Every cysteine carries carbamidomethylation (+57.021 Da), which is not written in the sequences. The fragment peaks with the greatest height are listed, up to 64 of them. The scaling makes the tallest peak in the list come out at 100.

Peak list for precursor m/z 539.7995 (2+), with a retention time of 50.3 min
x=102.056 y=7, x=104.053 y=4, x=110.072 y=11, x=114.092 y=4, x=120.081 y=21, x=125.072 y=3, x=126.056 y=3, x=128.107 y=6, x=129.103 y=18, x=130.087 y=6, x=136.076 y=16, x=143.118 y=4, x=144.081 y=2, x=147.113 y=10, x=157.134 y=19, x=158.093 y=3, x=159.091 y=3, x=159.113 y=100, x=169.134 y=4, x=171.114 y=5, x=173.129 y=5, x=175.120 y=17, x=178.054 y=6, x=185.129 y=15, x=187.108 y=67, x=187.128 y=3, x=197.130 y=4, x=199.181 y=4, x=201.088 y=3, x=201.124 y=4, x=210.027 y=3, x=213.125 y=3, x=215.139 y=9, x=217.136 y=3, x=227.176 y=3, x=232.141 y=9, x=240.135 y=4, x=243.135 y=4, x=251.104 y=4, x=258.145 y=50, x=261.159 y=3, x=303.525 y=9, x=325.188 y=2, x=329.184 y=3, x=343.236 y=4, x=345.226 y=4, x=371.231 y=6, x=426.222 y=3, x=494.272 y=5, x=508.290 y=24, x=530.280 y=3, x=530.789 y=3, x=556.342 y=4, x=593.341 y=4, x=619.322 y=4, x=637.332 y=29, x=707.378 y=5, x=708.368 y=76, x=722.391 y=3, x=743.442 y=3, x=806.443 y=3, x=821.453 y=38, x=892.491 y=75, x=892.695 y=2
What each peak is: 175.120 y1, 232.141 y2, 345.226 y3, 508.290 y4, 637.332 y5, 708.368 y6, 821.453 y7, 892.491 y8, 187.108 b2, 258.145 b3, 371.231 b4, 158.093 y1-NH3, 619.322 y5-H2O, 240.135 b3-H2O, 159.113 a2, 343.236 a4, 530.789 p-H2O++, 143.118 int. VA-CO, 157.134 int. AL-CO, 171.114 int. VA, 185.129 int. AL, 201.088 int. AE, 102.056 Imm-E, 136.076 Imm-Y
Best hit: SVALAEYLGR [99%]
Modifications: none; Chemical formula: C48H79N13O15; Calculated monoisotopic mass: 1077.5819 Da; Precursor mass error: +2.4 ppm; Explained intensity: 74%; Bond coverage: 8 of 9

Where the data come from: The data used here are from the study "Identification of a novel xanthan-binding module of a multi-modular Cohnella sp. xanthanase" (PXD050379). The sample was sourced from Cohnella sp. The sample: strain: 56 VKM B-36720; genome: JAZDQE000000000; material: culture supernatant (secretome); extract: in-gel tryptic digest. Protein digestion was performed with trypsin. Acquisition details: instrument Q Exactive HF, fragmentation HCD.